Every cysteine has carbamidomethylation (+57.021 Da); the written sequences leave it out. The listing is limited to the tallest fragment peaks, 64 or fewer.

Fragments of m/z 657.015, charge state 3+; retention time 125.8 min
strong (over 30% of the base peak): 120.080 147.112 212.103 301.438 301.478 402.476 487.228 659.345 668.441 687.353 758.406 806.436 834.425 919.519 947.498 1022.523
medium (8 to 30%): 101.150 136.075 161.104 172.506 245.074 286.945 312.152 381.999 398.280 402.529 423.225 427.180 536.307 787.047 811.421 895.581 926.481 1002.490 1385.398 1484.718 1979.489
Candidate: YVRPGGGFIPNFQLFEK (90%)
Formula: C95H137N23O23
Calculated mass: 1968.0258 Da
Matched intensity: 39%
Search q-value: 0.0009
Fragment matches: immonium F at 120.080; immonium Y at 136.075; y1 at 147.112; PGG internal at 212.103; y3 at 423.225; PNFQ internal at 487.228; y4 at 536.307; b7 at 687.353; y6 at 811.421; b8 at 834.425; b9 at 947.498; y8 at 1022.523

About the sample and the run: Species: Sus scrofa domesticus. Digestion enzyme: trypsin. Acquired on Q Exactive HF with HCD.